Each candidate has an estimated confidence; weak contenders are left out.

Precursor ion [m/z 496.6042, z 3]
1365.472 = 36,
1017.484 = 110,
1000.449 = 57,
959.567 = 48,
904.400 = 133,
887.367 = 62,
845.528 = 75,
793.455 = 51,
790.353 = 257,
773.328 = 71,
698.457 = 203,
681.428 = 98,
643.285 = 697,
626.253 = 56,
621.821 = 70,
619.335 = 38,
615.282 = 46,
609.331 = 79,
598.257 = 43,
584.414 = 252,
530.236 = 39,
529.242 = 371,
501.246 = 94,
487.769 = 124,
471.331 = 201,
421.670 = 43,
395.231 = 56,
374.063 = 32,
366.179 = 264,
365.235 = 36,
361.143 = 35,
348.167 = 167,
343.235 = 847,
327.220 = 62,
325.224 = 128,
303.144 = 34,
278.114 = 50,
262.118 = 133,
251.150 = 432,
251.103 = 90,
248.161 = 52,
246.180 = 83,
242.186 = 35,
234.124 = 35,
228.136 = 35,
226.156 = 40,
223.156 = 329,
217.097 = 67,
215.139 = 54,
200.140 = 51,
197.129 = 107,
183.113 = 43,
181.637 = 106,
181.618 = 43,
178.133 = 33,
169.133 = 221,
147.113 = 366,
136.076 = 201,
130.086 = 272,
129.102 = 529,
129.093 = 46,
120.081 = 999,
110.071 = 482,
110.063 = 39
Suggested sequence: HLDYNFNLKPVK 99%
PTMs: none
Calculated monoisotopic mass: 1486.7932 Da
Precursor error: -1.7 ppm
Matched intensity: 87%
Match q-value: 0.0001
Measured neutral mass: 1486.791 Da
Cleavage: one end was not made by the enzyme
Explained peaks:
- y1, 147.113
- y2, 246.180
- y3, 343.235
- y4, 471.331
- y5, 584.414
- y6, 698.457
- y7, 845.528
- y8, 959.567
- y10++, 619.335
- b2, 251.150
- b3, 366.179
- b4, 529.242
- b5, 643.285
- b6, 790.353
- b7, 904.400
- b8, 1017.484
- b10++, 621.821
- y1-H2O, 129.102
- y1-NH3, 130.086
- y3-H2O, 325.224
- y6-NH3, 681.428
- b3-H2O, 348.167
- b5-NH3, 626.253
- b6-NH3, 773.328
- b7-NH3, 887.367
- b8-NH3, 1000.449
- a2, 223.156
- a4, 501.246
- int. PV-CO, 169.133
- int. PV, 197.129
- int. NL-CO, 200.140
- int. KP, 226.156
- int. NL, 228.136
- int. NF-CO, 234.124
- int. LK, 242.186
- int. NF, 262.118
- int. YN, 278.114
- imm H, 110.071
- imm F, 120.081
- imm Y, 136.076

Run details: organism=Arabidopsis thaliana. The sample: genotype: DCS3 overexpression (HA tag); treatment: immunoprecipitation bait DCS3 (HA tag). Digest: trypsin. The spectra come from Orbitrap Fusion, and fragmentation was by HCD.